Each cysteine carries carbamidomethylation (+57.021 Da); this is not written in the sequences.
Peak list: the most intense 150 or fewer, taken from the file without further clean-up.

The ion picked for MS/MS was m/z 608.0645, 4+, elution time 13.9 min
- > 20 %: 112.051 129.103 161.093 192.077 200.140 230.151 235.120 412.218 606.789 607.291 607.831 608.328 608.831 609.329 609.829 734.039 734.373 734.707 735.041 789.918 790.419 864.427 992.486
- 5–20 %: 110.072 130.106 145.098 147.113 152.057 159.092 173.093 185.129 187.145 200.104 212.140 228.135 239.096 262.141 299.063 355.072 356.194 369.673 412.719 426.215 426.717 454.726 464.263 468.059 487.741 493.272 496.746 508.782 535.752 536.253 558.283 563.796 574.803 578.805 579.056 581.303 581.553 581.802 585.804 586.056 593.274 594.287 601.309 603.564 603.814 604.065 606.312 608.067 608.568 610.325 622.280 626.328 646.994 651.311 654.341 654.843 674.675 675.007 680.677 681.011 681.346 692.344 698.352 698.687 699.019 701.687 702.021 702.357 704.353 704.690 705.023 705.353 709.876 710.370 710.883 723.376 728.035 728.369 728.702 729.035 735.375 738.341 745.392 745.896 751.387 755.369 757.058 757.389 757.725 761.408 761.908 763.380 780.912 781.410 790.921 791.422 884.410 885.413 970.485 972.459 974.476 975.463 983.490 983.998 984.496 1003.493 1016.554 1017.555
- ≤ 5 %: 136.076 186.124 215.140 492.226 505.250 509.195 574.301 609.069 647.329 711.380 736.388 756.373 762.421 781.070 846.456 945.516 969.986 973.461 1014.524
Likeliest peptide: TKPHCNIGTIGHVDHGKTTLTAA (prob. 99%)
Mods: only the fixed ones | Calculated monoisotopic mass: 2428.2281 Da | Precursor error: +0.3 ppm | Cleavages seen: 11 of 22 | Neutral mass: 2428.229 Da
Peak identities: 110.07 [Imm-H] | 161.09 [y2] | 212.14 [b2-18] | 230.15 [b2] | 262.14 [y3] | 369.67 [b6(2+)] | 426.22 [b7(2+)] | 426.72 [b7(2+) M+1] | 454.73 [b8(2+)] | 464.26 [b4] | 505.25 [b9(2+)] | 509.20 [int PHCN] | 581.30 [b11-18(2+)] | 581.80 [b11-18(2+) M+1] | 603.56 [precursor-18(4+)] | 603.81 [precursor-17(4+)] | 604.07 [precursor-17(4+) M+1] | 608.07 [precursor(4+)] | 622.28 [int PHCNI] | 654.34 [y13(2+)] | 654.84 [y13(2+) M+1] | 701.69 [y20(3+)] | 702.02 [y20(3+) M+1] | 702.36 [y20(3+) M+2] | 710.88 [y14(2+)] | 711.38 [y14(2+) M+1] | 723.38 [b20(3+)] | 734.04 [y21(3+)] | 734.37 [y21(3+) M+1] | 734.71 [y21(3+) M+2] | 735.04 [y21(3+) M+3] | 738.34 [b6] | 757.06 [b21(3+)] | 757.39 [b21(3+) M+1] | 757.73 [b21(3+) M+2] | 761.41 [y15(2+)] | 761.91 [y15(2+) M+1] | 780.91 [y16-18(2+)] | 781.41 [y16-17(2+)] | 789.92 [y16(2+)] | 790.42 [y16(2+) M+1] | 790.92 [y16(2+) M+2] | 791.42 [y16(2+) M+3] | 846.46 [y17(2+)] | 983.49 [y19(2+)] | 984.00 [y19(2+) M+1] | 984.50 [y19(2+) M+2] | 1014.52 [y10]

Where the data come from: The sample: organism: mouse cecal microbiota; treatment: 100% U-13C glucose labelling; medium: deoxygenated M9 medium with 0.3 g/L sodium thioglycolate; setting: anaerobic incubation. Proteolytic enzyme: trypsin. The instrument in this experiment was Orbitrap Fusion Lumos; ions were fragmented by HCD.